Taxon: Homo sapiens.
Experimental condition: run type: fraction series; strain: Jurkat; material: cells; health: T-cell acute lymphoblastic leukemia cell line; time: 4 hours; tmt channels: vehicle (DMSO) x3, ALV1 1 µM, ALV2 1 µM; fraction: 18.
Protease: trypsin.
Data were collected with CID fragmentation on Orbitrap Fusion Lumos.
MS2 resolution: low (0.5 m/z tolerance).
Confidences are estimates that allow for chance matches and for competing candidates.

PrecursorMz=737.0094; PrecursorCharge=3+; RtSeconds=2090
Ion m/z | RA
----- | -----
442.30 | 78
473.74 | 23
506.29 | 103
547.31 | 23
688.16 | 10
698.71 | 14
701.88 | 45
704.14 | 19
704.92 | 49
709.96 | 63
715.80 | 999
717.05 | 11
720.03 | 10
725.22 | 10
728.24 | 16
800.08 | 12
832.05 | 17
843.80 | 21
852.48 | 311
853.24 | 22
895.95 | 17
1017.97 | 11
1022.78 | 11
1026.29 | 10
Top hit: (+229.16)-DSDRNEQLSQWDSPM(+15.99)R
ID confidence: 90%
Mods: a TMT 6/10/11-plex tag on the N-terminus and oxidation on M15 | Calculated mass: 2208.0068 Da | Matched intensity: 26% | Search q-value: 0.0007 | Protein match: Intermembrane lipid transfer protein VPS13B (VPS13B, Q7Z7G8) | Precursor neutral mass: 2208.006 Da
Peak annotations: b6++ = 473.74, y4 = 506.29, b3 = 547.31, b10++ = 701.88, b12++ = 852.48